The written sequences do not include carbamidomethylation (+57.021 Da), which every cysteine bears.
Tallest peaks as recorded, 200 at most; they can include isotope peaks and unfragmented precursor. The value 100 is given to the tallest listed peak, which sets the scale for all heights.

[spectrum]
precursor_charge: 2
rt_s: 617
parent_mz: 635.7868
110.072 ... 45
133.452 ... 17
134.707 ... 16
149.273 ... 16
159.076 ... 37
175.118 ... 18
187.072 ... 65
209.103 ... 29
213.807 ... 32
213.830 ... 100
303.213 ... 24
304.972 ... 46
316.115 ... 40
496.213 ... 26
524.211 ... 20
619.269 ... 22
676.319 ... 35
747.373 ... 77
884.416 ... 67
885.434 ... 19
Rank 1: DAEAHAEEDRK (confident)
Monoisotopic mass: 1269.5586 Da | Share of listed intensity explained: 62% | Protein: Chaperone protein DnaK (dnaK, P9WMJ9) | Residues: 492-502 | Species: Mycobacterium tuberculosis
Peak labels:
mz,ion
110.072,immonium H
159.076,a2
187.072,b2
209.103,internal-AH
303.213,y2
316.115,b3
496.213,a5
524.211,b5
676.319,y5
747.373,y6
884.416,y7

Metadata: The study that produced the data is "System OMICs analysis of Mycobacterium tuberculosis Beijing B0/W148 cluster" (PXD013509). Source species: Mycobacterium tuberculosis. The sample: material: cells; medium: Middlebrook 7H9 with OADC; extract: whole-cell lysate, in-gel trypsin digest. Enzyme: trypsin. Acquisition instrument: Q Exactive.